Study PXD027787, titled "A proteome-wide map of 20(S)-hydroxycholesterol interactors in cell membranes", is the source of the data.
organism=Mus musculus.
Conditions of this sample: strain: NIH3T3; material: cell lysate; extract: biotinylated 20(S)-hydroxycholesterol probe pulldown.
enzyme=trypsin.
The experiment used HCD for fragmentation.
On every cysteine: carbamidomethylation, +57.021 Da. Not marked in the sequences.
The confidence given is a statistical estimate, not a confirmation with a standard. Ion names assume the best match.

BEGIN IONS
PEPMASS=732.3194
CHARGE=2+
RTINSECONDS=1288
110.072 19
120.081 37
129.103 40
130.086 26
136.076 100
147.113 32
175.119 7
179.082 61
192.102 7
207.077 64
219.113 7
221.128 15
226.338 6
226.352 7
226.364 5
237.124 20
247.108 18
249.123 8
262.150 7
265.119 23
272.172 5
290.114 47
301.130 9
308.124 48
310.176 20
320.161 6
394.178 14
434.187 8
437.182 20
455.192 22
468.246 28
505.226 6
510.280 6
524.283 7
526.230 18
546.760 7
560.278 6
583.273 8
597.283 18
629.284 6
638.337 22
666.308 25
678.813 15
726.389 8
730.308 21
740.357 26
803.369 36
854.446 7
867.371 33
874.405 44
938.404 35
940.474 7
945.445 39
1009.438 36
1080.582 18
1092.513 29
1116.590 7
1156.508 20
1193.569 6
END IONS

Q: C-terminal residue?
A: Lysine (K).

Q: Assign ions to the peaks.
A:
y1 147.11
y2 310.18
y4 468.25
y5 583.27
y6 730.31
y7 867.37
y7++ 434.19
y8 938.40
y9 1009.44
y9++ 505.23
y10 1156.51
y11++ 629.28
b1 207.08
b2 308.12
b3 455.19
b4 526.23
y1-H2O 129.10
y1-NH3 130.09
y6-CH4SO 666.31
y7-CH4SO 803.37
y8-CH4SO 874.41
y9-CH4SO 945.45
y10-CH4SO 1092.51
y11-CH4SO++ 597.28
b2-H2O 290.11
b3-H2O 437.18
a1 179.08
FA internal 219.11
TF-CO internal 221.13
TY-CO internal 237.12
TY-H2O internal 247.11
TF internal 249.12
TY internal 265.12
TFA internal 320.16
H immonium 110.07
F immonium 120.08
Y immonium 136.08

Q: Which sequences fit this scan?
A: (+43.01)-YTFAAHM(+15.99)DGTYK
Conf.: highly likely
Close rivals: -

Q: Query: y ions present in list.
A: y1, y2, y4, y5, y6, y7, y8, y9, y10 and y11.

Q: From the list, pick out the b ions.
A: b1, b2, b3 and b4.

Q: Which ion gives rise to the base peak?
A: What appears at m/z 136.076 is Y immonium, namely the immonium ion of tyrosine.

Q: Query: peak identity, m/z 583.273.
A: m/z 583.273 is y5: the last 5 residues (DGTYK), charge 1+.